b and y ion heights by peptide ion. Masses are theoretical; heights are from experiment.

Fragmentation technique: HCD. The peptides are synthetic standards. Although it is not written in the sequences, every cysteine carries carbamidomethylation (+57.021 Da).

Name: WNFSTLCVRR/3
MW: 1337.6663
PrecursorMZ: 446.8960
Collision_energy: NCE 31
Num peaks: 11
175.119 17 y1
295.663 1 y4²⁺
301.130 5 b2
352.205 7 y5²⁺
402.729 14 y6²⁺
446.245 52 y7²⁺
519.779 69 y8²⁺
576.801 100 y9²⁺
590.319 4 y4
804.451 2 y6
891.483 3 y7

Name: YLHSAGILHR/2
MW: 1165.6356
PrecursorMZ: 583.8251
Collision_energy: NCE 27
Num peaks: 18
175.119 6 y1
277.155 3 b2
312.178 3 y2
414.214 22 b3
425.262 5 y3
445.751 100 y8²⁺
501.246 5 b4
502.293 9 y9²⁺
538.346 2 y4
572.283 3 b5
595.367 12 y5
629.304 1 b6
666.405 16 y6
742.388 2 b7
753.437 41 y7
855.472 2 b8
890.495 16 y8
992.531 2 b9

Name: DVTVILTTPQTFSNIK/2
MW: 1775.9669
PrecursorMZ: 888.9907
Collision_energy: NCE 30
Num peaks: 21
147.113 6 y1
215.103 14 b2
260.197 4 y2
316.150 41 b3
374.240 4 y3
415.219 63 b4
461.272 15 y4
467.753 3 y8²⁺
528.303 47 b5
608.340 7 y5
641.387 10 b6
681.885 1 y12²⁺
709.388 9 y6
742.435 4 b7
837.446 2 y7
934.499 100 y8
1035.547 41 y9
1136.595 71 y10
1249.679 52 y11
1362.763 26 y12
1461.831 2 y13

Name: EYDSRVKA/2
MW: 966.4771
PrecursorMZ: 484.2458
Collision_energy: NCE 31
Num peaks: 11
218.150 18 y2
280.679 21 y5²⁺
338.193 5 y6²⁺
419.725 12 y7²⁺
439.722 22 b7²⁺
473.319 7 y4
560.352 43 y5
651.273 6 b5
675.378 100 y6
838.442 13 y7
878.437 5 b7

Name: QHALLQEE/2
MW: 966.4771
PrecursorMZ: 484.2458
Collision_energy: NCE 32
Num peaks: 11
148.060 100 y1
266.125 41 b2
277.103 13 y2
282.169 5 b5²⁺
337.162 63 b3
346.198 4 b6²⁺
405.162 4 y3
450.246 86 b4
563.330 92 b5
691.389 41 b6
820.431 9 b7

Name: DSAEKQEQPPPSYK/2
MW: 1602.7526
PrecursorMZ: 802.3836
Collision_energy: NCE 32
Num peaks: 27
147.113 7 y1
203.066 3 b2
274.103 9 b3
310.176 11 y2
397.208 5 y3
403.146 11 b4
458.704 2 b8²⁺
494.261 23 y4
507.230 1 b9²⁺
531.241 3 b5
591.314 40 y5
601.314 10 y10²⁺
659.299 11 b6
665.836 3 y11²⁺
688.366 100 y6
701.354 5 y12²⁺
744.870 10 y13²⁺
788.342 10 b7
816.425 3 y7
916.401 27 b8
945.468 12 y8
1013.453 6 b9
1073.526 18 y9
1110.506 4 b10
1201.621 9 y10
1294.591 1 b12
1330.664 3 y11

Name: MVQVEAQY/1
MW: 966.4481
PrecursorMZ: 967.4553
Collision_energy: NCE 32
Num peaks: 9
182.081 2 y1
231.116 20 b2
310.140 6 y2
359.175 100 b3
381.177 2 y3
458.243 19 b4
587.286 9 b5
658.323 6 b6
786.381 2 b7

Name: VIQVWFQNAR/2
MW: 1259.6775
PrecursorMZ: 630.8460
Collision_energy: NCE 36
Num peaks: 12
175.119 12 y1
213.160 21 b2
246.156 3 y2
341.218 38 b3
360.199 8 y3
440.287 4 b4
488.258 19 y4
635.326 48 y5
821.405 100 y6
920.474 56 y7
1048.532 47 y8
1161.616 1 y9

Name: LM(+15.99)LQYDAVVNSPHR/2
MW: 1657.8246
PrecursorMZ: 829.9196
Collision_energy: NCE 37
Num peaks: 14
175.119 53 y1
261.127 100 b2
374.211 14 b3
409.231 22 y3
496.263 24 y4
502.269 9 b4
610.306 17 y5
709.374 36 y6
808.442 35 y7
879.480 71 y8
994.506 60 y9
1157.570 70 y10
1285.628 28 y11
1398.712 39 y12

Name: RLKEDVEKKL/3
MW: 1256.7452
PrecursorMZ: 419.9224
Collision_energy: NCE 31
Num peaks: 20
132.102 45 y1
260.197 52 y2
264.169 34 b4²⁺
270.192 49 b2
308.705 18 y5²⁺
321.682 70 b5²⁺
366.219 6 y6²⁺
371.216 12 b6²⁺
388.292 22 y3
398.287 55 b3
499.785 29 b8²⁺
517.334 21 y4
527.330 29 b4
563.833 19 b9²⁺
616.403 8 y5
642.357 100 b5
731.430 9 y6
741.425 17 b6
870.468 79 b7
998.563 26 b8

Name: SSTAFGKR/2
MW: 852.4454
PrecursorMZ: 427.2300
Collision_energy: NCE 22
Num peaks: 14
175.071 28 b2
175.119 12 y1
254.156 2 y4²⁺
276.119 8 b3
289.674 7 y5²⁺
340.198 100 y6²⁺
347.156 14 b4
360.235 39 y3
383.714 37 y7²⁺
494.225 6 b5
507.304 78 y4
578.341 69 y5
679.389 75 y6
766.421 6 y7

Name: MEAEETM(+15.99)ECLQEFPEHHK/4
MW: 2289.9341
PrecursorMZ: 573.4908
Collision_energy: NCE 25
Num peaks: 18
147.113 6 y1
261.090 27 b2
324.167 18 y5²⁺
397.701 14 y6²⁺
461.170 8 b4
526.251 14 y8²⁺
534.234 29 y12³⁺
582.793 39 y9²⁺
590.213 6 b5
647.326 43 y5
662.809 51 y10²⁺
691.260 16 b6
727.330 100 y11²⁺
794.394 14 y6
800.848 31 y12²⁺
851.372 6 y13²⁺
915.893 8 y14²⁺
923.437 8 y7

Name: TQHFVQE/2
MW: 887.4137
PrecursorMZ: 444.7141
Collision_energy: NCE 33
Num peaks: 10
148.060 53 y1
230.114 7 b2
257.624 3 b4²⁺
276.119 8 y2
307.158 3 b5²⁺
367.172 100 b3
514.241 78 b4
613.309 38 b5
659.315 2 y5
741.368 4 b6

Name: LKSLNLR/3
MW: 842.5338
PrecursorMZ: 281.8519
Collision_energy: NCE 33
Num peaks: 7
175.119 100 y1
242.186 16 b2
288.203 57 y2
329.218 14 b3
402.246 24 y3
515.330 13 y4
602.362 57 y5